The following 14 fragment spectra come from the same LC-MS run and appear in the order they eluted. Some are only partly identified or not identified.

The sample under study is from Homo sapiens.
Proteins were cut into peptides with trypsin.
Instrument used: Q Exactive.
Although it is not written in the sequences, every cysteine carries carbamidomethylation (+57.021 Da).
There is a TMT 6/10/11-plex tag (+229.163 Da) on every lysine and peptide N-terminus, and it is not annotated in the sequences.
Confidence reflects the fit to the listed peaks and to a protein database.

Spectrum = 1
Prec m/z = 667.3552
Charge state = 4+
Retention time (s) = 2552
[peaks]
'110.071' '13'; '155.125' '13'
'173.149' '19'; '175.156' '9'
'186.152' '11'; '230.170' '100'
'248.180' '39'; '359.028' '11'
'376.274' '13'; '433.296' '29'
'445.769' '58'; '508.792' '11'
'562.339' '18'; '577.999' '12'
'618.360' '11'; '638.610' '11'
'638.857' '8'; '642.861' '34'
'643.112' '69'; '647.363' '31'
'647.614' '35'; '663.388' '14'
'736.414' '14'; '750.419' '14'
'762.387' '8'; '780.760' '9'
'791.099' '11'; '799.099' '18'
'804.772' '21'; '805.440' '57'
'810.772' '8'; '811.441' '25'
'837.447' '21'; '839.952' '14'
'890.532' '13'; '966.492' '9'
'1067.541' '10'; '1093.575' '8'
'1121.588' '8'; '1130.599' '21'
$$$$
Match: SKTDGS[Phospho]QKTESSTEGK (confidence 0.98)
Matched intensity: 53%; Measured neutral mass: 2665.392 Da
Peak labels: 230.170 is whole tag | 376.274 is y1 | 433.296 is y2 | 445.769 is b4 2+ | 508.792 is b6-H3PO4 2+ | 562.339 is y3 | 642.861 is precursor-H3PO4 4+ | 643.112 is precursor-H3PO4 4+ iso1 | 663.388 is y4 | 750.419 is y5 | 811.441 is y11-H3PO4 2+ | 837.447 is y6 | 839.952 is y12-H3PO4 2+ | 890.532 is b4 | 966.492 is y7 | 1067.541 is y8

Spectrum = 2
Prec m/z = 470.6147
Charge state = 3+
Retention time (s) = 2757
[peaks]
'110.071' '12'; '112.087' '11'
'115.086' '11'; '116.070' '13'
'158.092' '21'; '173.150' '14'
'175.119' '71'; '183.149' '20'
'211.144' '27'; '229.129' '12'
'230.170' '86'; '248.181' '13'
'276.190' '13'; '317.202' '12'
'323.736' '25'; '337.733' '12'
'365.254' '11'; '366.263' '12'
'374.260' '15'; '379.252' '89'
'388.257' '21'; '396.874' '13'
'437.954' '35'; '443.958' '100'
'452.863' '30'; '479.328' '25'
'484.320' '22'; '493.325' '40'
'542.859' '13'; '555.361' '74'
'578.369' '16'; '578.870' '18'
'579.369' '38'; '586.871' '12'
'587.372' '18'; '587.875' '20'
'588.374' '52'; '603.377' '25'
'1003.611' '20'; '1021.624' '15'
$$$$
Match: SKT[Phospho]PLVAR (confidence 0.99)
Matched intensity: 40%; Measured neutral mass: 1408.822 Da
Peak labels: 112.087 is imm(R-NH3) | 158.092 is y1-NH3 | 175.119 is y1 | 229.129 is y2-NH3 | 230.170 is whole tag | 317.202 is b1 | 337.733 is b2 2+ | 379.252 is b3-H3PO4 2+ | 437.954 is precursor-H3PO4 3+ | 484.320 is b5-H3PO4 2+ | 555.361 is y5

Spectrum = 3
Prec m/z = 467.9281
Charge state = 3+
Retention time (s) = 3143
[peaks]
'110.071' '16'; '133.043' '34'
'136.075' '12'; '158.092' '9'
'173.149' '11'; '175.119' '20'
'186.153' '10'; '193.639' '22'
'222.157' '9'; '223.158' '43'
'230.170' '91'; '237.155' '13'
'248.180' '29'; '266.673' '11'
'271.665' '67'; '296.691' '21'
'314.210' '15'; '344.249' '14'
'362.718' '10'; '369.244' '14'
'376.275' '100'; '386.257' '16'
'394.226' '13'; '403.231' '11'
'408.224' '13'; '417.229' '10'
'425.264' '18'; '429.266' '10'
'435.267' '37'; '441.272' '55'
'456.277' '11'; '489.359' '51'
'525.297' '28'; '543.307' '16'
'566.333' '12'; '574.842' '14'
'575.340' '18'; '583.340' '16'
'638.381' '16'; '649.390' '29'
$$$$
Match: RSS[Phospho]LCLK (confidence 0.98)
Matched intensity: 49%; Measured neutral mass: 1400.762 Da
Peak labels: 133.043 is imm(C(cam)) | 193.639 is b1 2+ | 230.170 is whole tag | 237.155 is b2 2+ | 271.665 is b3-H3PO4 2+ | 376.275 is y1 | 408.224 is b5-H3PO4 2+ | 435.267 is precursor-H3PO4 3+ | 456.277 is b2-NH3 | 489.359 is y2 | 649.390 is y3

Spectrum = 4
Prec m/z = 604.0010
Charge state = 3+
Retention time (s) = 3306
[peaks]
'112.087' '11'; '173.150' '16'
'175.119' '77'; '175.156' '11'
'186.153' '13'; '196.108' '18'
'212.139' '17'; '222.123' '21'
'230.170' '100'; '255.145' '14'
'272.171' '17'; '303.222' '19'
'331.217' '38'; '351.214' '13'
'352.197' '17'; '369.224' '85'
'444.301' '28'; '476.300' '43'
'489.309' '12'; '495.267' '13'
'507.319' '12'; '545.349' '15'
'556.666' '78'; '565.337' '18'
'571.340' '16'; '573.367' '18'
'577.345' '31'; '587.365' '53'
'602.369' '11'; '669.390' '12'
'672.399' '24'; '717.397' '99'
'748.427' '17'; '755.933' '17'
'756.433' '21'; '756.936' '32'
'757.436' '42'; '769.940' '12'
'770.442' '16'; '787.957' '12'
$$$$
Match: TLTGDVKTS[Phospho]PPR (confidence 0.90) / TLTGDVKT[Phospho]SPPR (confidence 0.10)
The fragments leave the site open.
Matched intensity: 56%; Measured neutral mass: 1808.981 Da
Peak labels, assuming the first: 112.087 is imm(R-NH3) | 175.119 is y1 | 230.170 is whole tag | 255.145 is y2-NH3 | 272.171 is y2 | 303.222 is a1 | 331.217 is b1 | 351.214 is y3-H2O | 352.197 is y3-NH3 | 369.224 is y3 | 444.301 is b2 | 545.349 is b3 | 571.340 is precursor-H3PO4 3+ | 587.365 is b7 2+ | 602.369 is b4 | 672.399 is b9-H3PO4 2+ | 717.397 is b5

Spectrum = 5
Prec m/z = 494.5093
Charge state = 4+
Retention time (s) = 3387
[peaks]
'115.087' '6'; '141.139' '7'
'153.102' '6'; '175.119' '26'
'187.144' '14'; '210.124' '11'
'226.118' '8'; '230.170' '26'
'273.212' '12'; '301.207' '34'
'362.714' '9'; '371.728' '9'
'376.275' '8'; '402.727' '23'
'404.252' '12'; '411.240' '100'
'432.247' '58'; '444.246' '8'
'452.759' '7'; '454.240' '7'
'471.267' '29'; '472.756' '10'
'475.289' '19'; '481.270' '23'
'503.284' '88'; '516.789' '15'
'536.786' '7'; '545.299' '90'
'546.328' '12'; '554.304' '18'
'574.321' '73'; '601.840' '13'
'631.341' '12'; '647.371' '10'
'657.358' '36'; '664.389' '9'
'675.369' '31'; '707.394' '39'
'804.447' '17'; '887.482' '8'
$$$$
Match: AMAATLGAGT[Phospho]PPRPQAR (confidence 0.99)
Matched intensity: 86%; Measured neutral mass: 1974.008 Da
Peak labels: 175.119 is y1 | 226.118 is internal PQ | 230.170 is whole tag | 273.212 is a1 | 301.207 is b1 | 362.714 is y6 2+ | 402.727 is y7-NH3 2+ | 404.252 is a2 | 411.240 is y7 2+ | 432.247 is b2 | 452.759 is y8-H3PO4 2+ | 454.240 is y4-NH3 | 471.267 is y4 | 475.289 is a3 | 481.270 is y9-H3PO4 2+ | 503.284 is b3 | 516.789 is y10-H3PO4 2+ | 545.299 is y11-H3PO4 2+ | 546.328 is a4 | 574.321 is b4 | 601.840 is y12-H3PO4 2+ | 647.371 is a5 | 657.358 is b5-H2O | 675.369 is b5 | 707.394 is y6-NH3 | 804.447 is y7-NH3

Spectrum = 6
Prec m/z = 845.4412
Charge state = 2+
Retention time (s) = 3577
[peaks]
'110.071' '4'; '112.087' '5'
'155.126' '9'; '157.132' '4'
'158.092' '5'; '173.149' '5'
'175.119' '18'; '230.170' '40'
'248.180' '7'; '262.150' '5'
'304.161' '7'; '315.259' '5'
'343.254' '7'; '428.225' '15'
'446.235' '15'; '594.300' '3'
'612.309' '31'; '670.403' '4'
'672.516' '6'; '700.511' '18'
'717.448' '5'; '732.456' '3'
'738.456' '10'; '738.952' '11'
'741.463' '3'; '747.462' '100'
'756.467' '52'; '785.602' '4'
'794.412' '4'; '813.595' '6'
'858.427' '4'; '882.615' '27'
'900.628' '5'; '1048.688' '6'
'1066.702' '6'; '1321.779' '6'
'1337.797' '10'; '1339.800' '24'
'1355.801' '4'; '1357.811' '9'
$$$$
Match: LKLS[Phospho]PS[Phospho]PSSR (confidence 0.75) / LKLS[Phospho]PSPS[Phospho]SR (confidence 0.15) / LKLSPS[Phospho]PS[Phospho]SR (confidence 0.05)
The fragments leave the site open.
Measured neutral mass: 1688.868 Da
Peak labels, assuming the first: 112.087 is imm(R-NH3) | 158.092 is y1-NH3 | 175.119 is y1 | 230.170 is whole tag | 262.150 is y2 | 315.259 is a1 | 343.254 is b1 | 428.225 is y4-H2O | 446.235 is y4 | 612.309 is y6-H3PO4 | 672.516 is a2 | 700.511 is b2 | 785.602 is a3 | 813.595 is b3 | 882.615 is b4-H3PO4

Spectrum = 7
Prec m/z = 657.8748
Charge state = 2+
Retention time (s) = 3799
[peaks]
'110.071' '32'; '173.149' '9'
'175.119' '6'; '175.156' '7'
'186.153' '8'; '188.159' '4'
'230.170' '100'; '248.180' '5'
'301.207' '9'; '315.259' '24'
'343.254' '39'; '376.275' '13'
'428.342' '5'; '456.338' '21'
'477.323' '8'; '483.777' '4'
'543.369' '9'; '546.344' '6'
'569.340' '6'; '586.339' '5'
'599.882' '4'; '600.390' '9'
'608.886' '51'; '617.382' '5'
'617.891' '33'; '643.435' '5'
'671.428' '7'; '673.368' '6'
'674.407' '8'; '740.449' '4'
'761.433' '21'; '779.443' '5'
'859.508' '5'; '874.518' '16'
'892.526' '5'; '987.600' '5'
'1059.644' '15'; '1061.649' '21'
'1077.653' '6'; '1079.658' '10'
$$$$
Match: LLSGAS[Phospho]TK (confidence 0.98)
Matched intensity: 62%; Measured neutral mass: 1313.735 Da
Peak labels: 230.170 is whole tag | 315.259 is a1 | 343.254 is b1 | 376.275 is y1 | 428.342 is a2 | 456.338 is b2 | 477.323 is y2 | 543.369 is b3 | 546.344 is y3-H3PO4 | 600.390 is b4 | 608.886 is precursor-H3PO4 2+ | 617.382 is y4-H3PO4 | 643.435 is a5 | 671.428 is b5 | 674.407 is y5-H3PO4 | 740.449 is b6-H3PO4 | 761.433 is y6-H3PO4 | 874.518 is y7-H3PO4

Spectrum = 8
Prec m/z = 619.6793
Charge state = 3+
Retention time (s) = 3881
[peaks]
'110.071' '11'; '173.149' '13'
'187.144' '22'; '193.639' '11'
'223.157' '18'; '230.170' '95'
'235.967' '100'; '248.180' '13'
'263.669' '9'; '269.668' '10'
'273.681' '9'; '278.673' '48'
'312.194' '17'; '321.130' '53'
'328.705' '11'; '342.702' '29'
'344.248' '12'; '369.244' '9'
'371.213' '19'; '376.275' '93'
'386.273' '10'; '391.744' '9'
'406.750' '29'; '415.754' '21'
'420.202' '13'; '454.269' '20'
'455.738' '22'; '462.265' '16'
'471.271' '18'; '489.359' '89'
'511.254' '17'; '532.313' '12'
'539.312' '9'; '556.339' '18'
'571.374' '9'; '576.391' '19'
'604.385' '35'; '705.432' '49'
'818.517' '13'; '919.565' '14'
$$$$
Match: RST[Phospho]QGVTLTDLK (confidence 0.80) / RS[Phospho]TQGVTLTDLK (confidence 0.20)
The fragments leave the site open.
Measured neutral mass: 1856.016 Da
Peak labels, assuming the first: 193.639 is b1 2+ | 230.170 is whole tag | 278.673 is b3-H3PO4 2+ | 342.702 is b4-H3PO4 2+ | 371.213 is b5-H3PO4 2+ | 376.275 is y1 | 386.273 is b1 | 420.202 is b5 2+ | 471.271 is b7-H3PO4 2+ | 489.359 is y2 | 511.254 is b7-H2O 2+ | 556.339 is b3-H3PO4 | 604.385 is y3 | 705.432 is y4 | 818.517 is y5 | 919.565 is y6

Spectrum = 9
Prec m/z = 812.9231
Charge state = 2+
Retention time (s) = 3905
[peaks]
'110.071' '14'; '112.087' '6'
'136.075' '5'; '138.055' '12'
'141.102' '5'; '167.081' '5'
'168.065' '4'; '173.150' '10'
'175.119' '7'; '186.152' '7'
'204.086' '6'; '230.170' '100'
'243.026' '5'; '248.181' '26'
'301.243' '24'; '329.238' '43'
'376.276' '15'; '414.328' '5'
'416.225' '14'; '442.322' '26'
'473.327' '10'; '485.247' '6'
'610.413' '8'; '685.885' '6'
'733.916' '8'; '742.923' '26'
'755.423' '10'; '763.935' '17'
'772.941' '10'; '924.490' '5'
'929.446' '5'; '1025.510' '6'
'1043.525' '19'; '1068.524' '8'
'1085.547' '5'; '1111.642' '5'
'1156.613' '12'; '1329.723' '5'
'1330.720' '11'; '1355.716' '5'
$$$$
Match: VLPAFRES[Phospho]PSGR (confidence 0.99)
Matched intensity: 50%; Measured neutral mass: 1623.832 Da
Peak labels: 112.087 is imm(R-NH3) | 175.119 is y1 | 230.170 is whole tag | 301.243 is a1 | 329.238 is b1 | 414.328 is a2 | 416.225 is y4 | 442.322 is b2 | 485.247 is y5-H3PO4 | 610.413 is b4 | 763.935 is precursor-H3PO4 2+ | 1085.547 is y10-H3PO4 | 1111.642 is b8-H3PO4

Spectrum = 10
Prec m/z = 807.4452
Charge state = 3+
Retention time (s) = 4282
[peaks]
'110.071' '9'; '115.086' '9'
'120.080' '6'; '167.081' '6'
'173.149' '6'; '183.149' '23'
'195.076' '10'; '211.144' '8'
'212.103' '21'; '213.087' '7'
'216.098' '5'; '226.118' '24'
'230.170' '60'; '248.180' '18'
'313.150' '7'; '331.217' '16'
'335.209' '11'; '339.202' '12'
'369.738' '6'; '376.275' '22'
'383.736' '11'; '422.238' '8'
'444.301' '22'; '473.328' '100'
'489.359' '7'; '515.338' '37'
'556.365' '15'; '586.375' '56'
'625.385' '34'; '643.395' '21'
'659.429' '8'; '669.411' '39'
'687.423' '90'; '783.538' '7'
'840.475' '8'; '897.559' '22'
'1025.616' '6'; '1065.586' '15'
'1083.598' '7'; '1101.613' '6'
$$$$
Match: TIAATPIQTLPQSQST[Phospho]PK (confidence 0.95)
Matched intensity: 75%; Measured neutral mass: 2419.314 Da
Peak labels: 183.149 is internal PI-CO | 211.144 is internal PI | 216.098 is internal QS | 226.118 is internal PQ | 230.170 is whole tag | 313.150 is internal PQS | 331.217 is b1 | 339.202 is internal PIQ | 376.275 is y1 | 444.301 is b2 | 473.328 is y2 | 515.338 is b3 | 556.365 is y3-H3PO4 | 586.375 is b4 | 643.395 is y4-H3PO4 | 659.429 is a5 | 669.411 is b5-H2O | 687.423 is b5 | 897.559 is b7 | 1025.616 is b8 | 1083.598 is y8-H3PO4

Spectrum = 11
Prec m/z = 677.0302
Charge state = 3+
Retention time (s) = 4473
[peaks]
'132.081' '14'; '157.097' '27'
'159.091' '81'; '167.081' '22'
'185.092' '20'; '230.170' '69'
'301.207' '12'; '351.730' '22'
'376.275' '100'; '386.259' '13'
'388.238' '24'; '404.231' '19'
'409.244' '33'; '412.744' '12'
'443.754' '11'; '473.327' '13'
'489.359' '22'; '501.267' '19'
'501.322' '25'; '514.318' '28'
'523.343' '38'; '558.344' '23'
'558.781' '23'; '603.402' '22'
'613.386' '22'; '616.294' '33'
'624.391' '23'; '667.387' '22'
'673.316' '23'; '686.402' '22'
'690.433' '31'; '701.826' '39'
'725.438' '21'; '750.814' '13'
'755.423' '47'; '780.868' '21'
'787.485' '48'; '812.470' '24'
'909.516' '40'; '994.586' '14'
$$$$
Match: ASIGQS[Phospho]PGLPSTTFK (confidence 0.99)
Matched intensity: 43%; Measured neutral mass: 2028.069 Da
Peak labels: 230.170 is whole tag | 301.207 is b1 | 376.275 is y1 | 388.238 is b2 | 473.327 is a3 | 501.322 is b3 | 523.343 is y2 | 558.344 is b4 | 624.391 is y3 | 686.402 is b5 | 725.438 is y4 | 755.423 is b6-H3PO4 | 812.470 is y5 | 909.516 is y6

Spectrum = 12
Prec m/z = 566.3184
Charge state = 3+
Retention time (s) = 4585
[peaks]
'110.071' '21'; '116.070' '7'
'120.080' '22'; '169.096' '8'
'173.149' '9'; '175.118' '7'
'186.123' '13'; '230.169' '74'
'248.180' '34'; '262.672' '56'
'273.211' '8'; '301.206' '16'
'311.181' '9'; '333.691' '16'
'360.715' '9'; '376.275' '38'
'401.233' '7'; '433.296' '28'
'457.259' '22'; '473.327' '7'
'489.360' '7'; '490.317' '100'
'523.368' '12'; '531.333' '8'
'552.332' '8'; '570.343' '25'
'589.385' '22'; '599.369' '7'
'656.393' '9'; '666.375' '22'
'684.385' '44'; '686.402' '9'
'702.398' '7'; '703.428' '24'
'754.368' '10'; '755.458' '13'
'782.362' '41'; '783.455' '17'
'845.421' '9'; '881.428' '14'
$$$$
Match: ASS[Phospho]LNVLNVGGK (confidence 0.65) / AS[Phospho]SLNVLNVGGK (confidence 0.30)
The fragments leave the site open.
Measured neutral mass: 1695.933 Da
Peak labels, assuming the first: 230.169 is whole tag | 273.211 is a1 | 301.206 is b1 | 376.275 is y1 | 433.296 is y2 | 457.259 is b3-H3PO4 | 490.317 is y3 | 570.343 is b4-H3PO4 | 589.385 is y4 | 684.385 is b5-H3PO4 | 686.402 is y5-NH3 | 703.428 is y5 | 754.368 is a5 | 782.362 is b5 | 783.455 is b6-H3PO4 | 881.428 is b6

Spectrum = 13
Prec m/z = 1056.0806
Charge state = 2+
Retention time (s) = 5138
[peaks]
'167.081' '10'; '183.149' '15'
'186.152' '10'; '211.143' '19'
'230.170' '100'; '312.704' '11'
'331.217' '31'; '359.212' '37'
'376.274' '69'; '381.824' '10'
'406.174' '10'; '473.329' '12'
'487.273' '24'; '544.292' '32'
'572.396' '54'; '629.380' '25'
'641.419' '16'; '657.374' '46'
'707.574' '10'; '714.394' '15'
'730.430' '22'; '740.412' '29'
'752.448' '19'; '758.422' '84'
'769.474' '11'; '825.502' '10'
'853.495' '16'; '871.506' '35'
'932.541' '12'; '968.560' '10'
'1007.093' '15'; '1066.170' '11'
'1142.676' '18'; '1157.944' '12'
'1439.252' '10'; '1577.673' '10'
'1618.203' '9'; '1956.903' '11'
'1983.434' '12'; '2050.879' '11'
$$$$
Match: EQGLTLPLYQS[Phospho]PVK (confidence 0.99)
Matched intensity: 78%; Measured neutral mass: 2110.147 Da
Peak labels: 183.149 is internal LP-CO | 211.143 is internal LP | 230.170 is whole tag | 331.217 is a1 | 359.212 is b1 | 376.274 is y1 | 487.273 is b2 | 544.292 is b3 | 572.396 is y3 | 629.380 is a4 | 641.419 is y4-H3PO4 | 657.374 is b4 | 730.430 is a5 | 740.412 is b5-H2O | 758.422 is b5 | 769.474 is y5-H3PO4 | 853.495 is b6-H2O | 871.506 is b6 | 932.541 is y6-H3PO4 | 968.560 is b7 | 1007.093 is precursor-H3PO4 2+ | 1142.676 is y8-H3PO4

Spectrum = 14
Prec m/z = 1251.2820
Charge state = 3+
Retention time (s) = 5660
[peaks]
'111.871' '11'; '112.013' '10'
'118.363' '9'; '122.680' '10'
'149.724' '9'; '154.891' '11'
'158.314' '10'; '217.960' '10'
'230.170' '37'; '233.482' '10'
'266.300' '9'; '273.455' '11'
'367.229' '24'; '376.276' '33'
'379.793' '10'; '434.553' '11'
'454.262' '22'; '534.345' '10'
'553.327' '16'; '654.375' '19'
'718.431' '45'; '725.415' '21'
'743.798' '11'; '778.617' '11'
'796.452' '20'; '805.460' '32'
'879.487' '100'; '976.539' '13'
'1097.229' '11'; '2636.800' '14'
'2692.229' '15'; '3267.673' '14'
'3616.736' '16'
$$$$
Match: HSVTAAT[Phospho]PPPS[Phospho]PTSGESGDLLSNLLQSPSSAK (confidence 0.25) / HSVTAAT[Phospho]PPPSPTSGESGDLLS[Phospho]NLLQSPSSAK (confidence 0.10) / HSVTAAT[Phospho]PPPSPTSGES[Phospho]GDLLSNLLQSPSSAK (confidence 0.10) / HSVTAAT[Phospho]PPPSPTS[Phospho]GESGDLLSNLLQSPSSAK (confidence 0.10) / something else (confidence 0.45)
The fragments leave the site open.
Measured neutral mass: 3750.824 Da
Peak labels, assuming the first: 230.170 is whole tag | 367.229 is b1 | 376.276 is y1 | 454.262 is b2 | 534.345 is y3 | 553.327 is b3 | 654.375 is b4 | 718.431 is y5 | 725.415 is b5 | 796.452 is b6 | 805.460 is y6 | 879.487 is b7-H3PO4 | 976.539 is b8-H3PO4